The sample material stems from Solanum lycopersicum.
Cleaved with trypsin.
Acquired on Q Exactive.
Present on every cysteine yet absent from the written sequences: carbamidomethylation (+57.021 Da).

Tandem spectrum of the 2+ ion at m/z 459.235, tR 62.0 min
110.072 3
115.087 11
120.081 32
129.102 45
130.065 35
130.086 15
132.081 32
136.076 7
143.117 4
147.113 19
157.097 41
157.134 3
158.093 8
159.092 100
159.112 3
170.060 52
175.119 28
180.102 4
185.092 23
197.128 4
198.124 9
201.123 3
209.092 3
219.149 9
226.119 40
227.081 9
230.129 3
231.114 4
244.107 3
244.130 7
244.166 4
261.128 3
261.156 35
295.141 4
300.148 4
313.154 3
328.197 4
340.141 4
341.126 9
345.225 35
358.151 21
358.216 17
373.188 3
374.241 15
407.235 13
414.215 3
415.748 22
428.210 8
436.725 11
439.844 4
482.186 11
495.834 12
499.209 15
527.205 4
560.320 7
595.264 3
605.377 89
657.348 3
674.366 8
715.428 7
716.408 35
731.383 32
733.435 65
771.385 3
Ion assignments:
  147.113 y1+ +K
  261.156 y2+ +N
  374.241 y3+ +L
  560.320 y4+ +W
  674.366 y5+ +N
  731.383 y6+ +G
  244.107 b2+ +WG
  358.151 b3+ +N
  129.102 y1-H2O+
  130.086 y1-NH3+
  244.130 y2-NH3+
  340.141 b3-H2O+
  341.126 b3-NH3+
  527.205 b4-NH3+
  414.215 internal-NWL
  159.092 imm(W)
Peptide: WGNWLNK - 99%
Calculated monoisotopic mass: 916.4555 Da
Protein: Glycosyltransferase (LOC101244316, A0A3Q7I495)
Position in protein: 262-268
Residues whose order the peaks leave open: none